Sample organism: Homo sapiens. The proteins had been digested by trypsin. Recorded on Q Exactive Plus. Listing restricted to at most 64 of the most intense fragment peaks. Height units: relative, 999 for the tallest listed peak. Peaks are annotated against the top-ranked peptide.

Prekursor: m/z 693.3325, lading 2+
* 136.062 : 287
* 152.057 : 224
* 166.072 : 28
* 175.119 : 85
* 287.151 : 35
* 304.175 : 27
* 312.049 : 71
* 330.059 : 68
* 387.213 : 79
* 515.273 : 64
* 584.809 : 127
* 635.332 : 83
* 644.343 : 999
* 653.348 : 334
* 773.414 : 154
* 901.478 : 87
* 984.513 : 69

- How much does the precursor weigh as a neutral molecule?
  Evaluating 2 × (m/z − 1.00728) gives 1384.650 Da.

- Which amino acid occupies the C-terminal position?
  Arginine, written R.

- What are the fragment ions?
  y1 at 175.119 | b2-NH3 at 287.151 | b2 at 304.175 | y7++ at 387.213 | b4-H3PO4 at 515.273 | prec-H3PO4++ at 644.343 | y7 at 773.414 | y8 at 901.478 | b9-H3PO4 at 984.513

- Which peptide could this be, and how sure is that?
  FRT(ph)QPITSAER (confidence 0.99)

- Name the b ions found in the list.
  b2.

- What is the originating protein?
  Supervillin (SVIL, O95425), residues 655 to 665.

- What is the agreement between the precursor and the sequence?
  The calculated value is m/z 693.3323, and the resulting error is +0.3 ppm.

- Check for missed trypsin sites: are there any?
  1 skipped, after R2.